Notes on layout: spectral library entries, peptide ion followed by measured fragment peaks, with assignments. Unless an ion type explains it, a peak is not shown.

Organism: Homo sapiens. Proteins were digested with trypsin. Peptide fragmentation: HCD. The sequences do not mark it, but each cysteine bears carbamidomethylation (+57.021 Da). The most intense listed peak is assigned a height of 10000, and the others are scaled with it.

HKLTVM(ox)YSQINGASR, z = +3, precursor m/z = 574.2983
110.072=8765 "imm(H)"
136.076=6240 "imm(Y)"
158.093=880 "y1-NH3"
173.129=565 "internal TV-CO"
175.119=2505 "y1"
183.113=511 "internal TV-H2O"
201.123=554 "internal TV"
216.098=1436 "internal SQ"
245.124=1003 "y2-NH3"
247.109=529 "internal VM(ox)"
248.149=796 "b2-H2O"
262.151=714 "y2"
266.161=1272 "b2"
283.111=1123 "internal M(ox)Y-CO"
311.106=489 "internal M(ox)Y"
361.234=688 "b3-H2O"
363.701=505 "b6(2+)"
364.198=642 "y7-H2O(2+)"
379.245=537 "b3"
390.209=3433 "y4"
462.282=598 "b4-H2O"
480.292=510 "b4"
487.225=1992 "y5-NH3"
489.245=646 "y9-H2O(2+)"
504.252=10000 "y5"
561.351=710 "b5-H2O"
579.359=961 "b5"
600.311=528 "y6-NH3"
617.336=8467 "y6"
662.399=776 "b6-CH4SO"
726.397=1158 "b6"
727.385=771 "y7-H2O"
728.369=2252 "y13(2+)"
745.395=5254 "y7"
814.418=706 "y8-H2O"
815.403=1241 "y8-NH3"
832.427=4790 "y8"
977.480=606 "y9-H2O"
978.467=731 "y9-NH3"
995.491=2729 "y9"
1104.549=515 "b9"
Confidence: confident, 99%

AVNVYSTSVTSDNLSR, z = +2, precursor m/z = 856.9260
143.118=1458 "a2"
171.113=1639 "b2"
175.119=2258 "y1"
186.123=1979 "internal VN-CO"
214.119=1648 "internal VN"
228.134=557 "internal NL"
262.151=668 "y2"
285.155=8237 "b3"
343.161=1936 "internal DNL"
356.229=2537 "a4"
357.228=484 "y3-H2O"
377.183=998 "internal NVY"
384.224=3220 "b4"
489.279=1562 "y4"
547.290=797 "b5"
604.303=739 "y5"
634.313=432 "b6"
691.339=1714 "y6"
792.384=5132 "y7"
891.452=2661 "y8"
978.483=3899 "y9"
1079.527=4097 "y10"
1166.563=8779 "y11"
1311.628=595 "y12-H2O"
1329.627=10000 "y12"
1428.697=1067 "y13"
1542.731=497 "y14"
Confidence: confident, 99%